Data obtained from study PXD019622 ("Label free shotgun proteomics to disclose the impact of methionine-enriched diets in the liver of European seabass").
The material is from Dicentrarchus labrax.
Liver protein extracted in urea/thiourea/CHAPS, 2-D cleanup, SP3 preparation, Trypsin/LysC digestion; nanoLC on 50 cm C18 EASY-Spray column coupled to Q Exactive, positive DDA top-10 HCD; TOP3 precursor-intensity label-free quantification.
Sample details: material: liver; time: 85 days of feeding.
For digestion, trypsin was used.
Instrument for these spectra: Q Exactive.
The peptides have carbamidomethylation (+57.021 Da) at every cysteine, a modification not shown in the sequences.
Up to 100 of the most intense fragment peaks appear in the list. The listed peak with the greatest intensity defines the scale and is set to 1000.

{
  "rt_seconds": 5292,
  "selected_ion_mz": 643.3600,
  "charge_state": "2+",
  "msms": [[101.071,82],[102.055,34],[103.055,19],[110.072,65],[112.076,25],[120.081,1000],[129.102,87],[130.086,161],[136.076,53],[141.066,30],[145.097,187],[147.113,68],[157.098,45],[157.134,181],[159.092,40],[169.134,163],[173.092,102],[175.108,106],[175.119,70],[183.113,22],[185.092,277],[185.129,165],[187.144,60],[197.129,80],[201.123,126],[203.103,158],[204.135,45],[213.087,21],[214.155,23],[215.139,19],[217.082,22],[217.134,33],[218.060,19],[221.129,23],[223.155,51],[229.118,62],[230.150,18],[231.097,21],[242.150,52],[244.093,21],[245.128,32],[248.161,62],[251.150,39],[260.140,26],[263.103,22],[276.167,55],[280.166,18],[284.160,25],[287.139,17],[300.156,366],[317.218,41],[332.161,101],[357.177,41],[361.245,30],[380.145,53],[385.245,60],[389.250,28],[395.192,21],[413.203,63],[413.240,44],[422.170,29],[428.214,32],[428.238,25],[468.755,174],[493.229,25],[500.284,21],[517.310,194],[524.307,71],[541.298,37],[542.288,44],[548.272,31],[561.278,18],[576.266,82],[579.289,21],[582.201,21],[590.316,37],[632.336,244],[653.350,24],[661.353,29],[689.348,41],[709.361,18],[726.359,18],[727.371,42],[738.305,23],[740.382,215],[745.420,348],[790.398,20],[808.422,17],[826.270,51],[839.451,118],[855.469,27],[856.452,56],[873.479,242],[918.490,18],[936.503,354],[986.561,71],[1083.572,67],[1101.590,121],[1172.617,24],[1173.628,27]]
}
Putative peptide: LADLQIDQLTR
Probability correct: 0.99
PTMs: none
Chemical formula: C55H96N16O19
Calculated monoisotopic mass: 1284.7038 Da
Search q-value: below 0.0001
Measured neutral mass: 1284.705 Da
Peak assignments: [(175.119, "y1 +R"), (276.167, "y2 +T"), (389.250, "y3 +L"), (517.310, "y4 +Q"), (632.336, "y5 +D"), (745.420, "y6 +I"), (873.479, "y7 +Q"), (986.561, "y8 +L"), (1101.590, "y9 +D"), (1172.617, "y10 +A"), (185.129, "b2 +LA"), (300.156, "b3 +D"), (413.240, "b4 +L"), (541.298, "b5 +Q"), (500.284, "y4-NH3"), (855.469, "y7-H2O"), (856.452, "y7-NH3"), (428.238, "y7-H2O^2"), (1083.572, "y9-H2O"), (542.288, "y9-H2O^2"), (157.134, "a2"), (385.245, "a4"), (357.177, "internal DLQ"), (428.214, "internal ADLQ"), (101.071, "imm Q"), (1173.628, "y10 iso1")]
Another precursor seems to contribute: TTFPVSEYLTK (2+, m/z 643.34): y1 147.113, b2 203.103, y2 248.161, y3 361.245, y4 524.307, y5 653.350, y6 740.382, y7 839.451, y8 936.503